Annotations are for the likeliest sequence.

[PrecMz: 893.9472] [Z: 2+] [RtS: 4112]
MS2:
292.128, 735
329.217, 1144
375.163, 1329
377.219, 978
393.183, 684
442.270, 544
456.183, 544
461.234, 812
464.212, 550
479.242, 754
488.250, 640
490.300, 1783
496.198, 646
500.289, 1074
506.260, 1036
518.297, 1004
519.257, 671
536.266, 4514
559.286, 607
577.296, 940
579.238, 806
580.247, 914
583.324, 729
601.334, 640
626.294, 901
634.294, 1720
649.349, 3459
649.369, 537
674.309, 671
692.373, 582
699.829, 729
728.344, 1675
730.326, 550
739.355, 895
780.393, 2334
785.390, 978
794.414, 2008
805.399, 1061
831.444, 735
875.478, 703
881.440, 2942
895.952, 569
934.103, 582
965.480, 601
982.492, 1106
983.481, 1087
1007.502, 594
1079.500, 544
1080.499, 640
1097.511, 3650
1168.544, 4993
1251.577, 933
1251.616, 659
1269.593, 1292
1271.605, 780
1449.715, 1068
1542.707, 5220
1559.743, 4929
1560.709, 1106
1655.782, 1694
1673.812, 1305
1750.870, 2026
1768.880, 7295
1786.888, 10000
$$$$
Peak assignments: y5+ at 479.24 | y6+ +G at 536.27 | y7+ +L at 649.35 | y8+ +M at 780.39 | y9+ +T at 881.44 | y10+ +T at 982.49 | y11+ +D at 1097.51 | y12+ +A at 1168.54 | y13+ +T at 1269.59 | y16+ +SGF at 1560.71 | y17+ +L at 1673.81 | b5+ at 518.30 | b8+ +TAD at 805.40 | b10+ +TT at 1007.50 | b12+ +ML at 1251.62 | y5-H2O+ at 461.23 | y11-H2O+ at 1079.50 | y11-NH3+ at 1080.50 | y13-H2O+ at 1251.58 | y13-H2O++ at 626.29 | y14-H2O++ at 699.83 | y15-H2O++ at 728.34 | y16-H2O+ at 1542.71 | y17-H2O+ at 1655.78 | b5-H2O+ at 500.29 | b6-H2O+ at 601.33 | a5+ at 490.30 | precursor+ at 1786.89 | SGF internal at 292.13
Plausible peptides: {"LLSGFTADTTMLGTSSGK": "confident, 99%"}
PTMs: none
Monoisotopic mass: 1785.8819 Da
Precursor mass error: -1.1 ppm
Matched intensity: 59%
Cleavages seen: 11 of 17
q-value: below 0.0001
Precursor neutral mass: 1785.880 Da
Order taken from the database: S3-F5, T14-K18

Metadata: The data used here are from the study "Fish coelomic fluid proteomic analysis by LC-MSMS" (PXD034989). The peptides come from proteins digested with trypsin. Instrument | timsTOF Pro.